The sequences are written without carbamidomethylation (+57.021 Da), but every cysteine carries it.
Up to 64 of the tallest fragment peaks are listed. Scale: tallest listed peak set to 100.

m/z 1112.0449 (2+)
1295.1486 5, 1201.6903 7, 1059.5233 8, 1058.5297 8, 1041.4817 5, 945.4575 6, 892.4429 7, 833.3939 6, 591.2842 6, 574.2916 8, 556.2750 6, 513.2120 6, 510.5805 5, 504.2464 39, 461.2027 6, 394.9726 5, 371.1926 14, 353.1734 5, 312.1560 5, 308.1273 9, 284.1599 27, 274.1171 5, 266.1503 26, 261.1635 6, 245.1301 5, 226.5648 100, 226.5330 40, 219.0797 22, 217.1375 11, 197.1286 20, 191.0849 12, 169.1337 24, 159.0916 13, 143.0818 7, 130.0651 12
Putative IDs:
1. MIDTLFNGLAIEQWSPVSMA (highly likely)
PTMs: none
Intensity explained: 37%
Cleavages seen: 6 of 19
Organism: Fervidobacterium pennivorans
Neutral mass: 2222.075 Da
Residues the ladder does not order: M1-I2, D3-T4, F6-W14, P16-V17, S18-A20
Fragment assignments: 159.0916 -> imm W, 217.1375 -> a2, 245.1301 -> b2, 266.1503 -> int. SPV-H2O, 284.1599 -> int. SPV, 308.1273 -> y3, 371.1926 -> int. IEQ, 461.2027 -> b4, 504.2464 -> y5, 556.2750 -> b5-H2O, 574.2916 -> b5, 591.2842 -> y6, 1058.5297 -> b10-H2O, 1059.5233 -> b10-NH3

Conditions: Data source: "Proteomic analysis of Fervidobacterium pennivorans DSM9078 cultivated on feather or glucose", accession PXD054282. Species of origin: Fervidobacterium pennivorans DSM 9078. Experimental condition: strain: DSM 9078; genome: CP003260. The digestion used trypsin. Instrument: Orbitrap Exploris 480.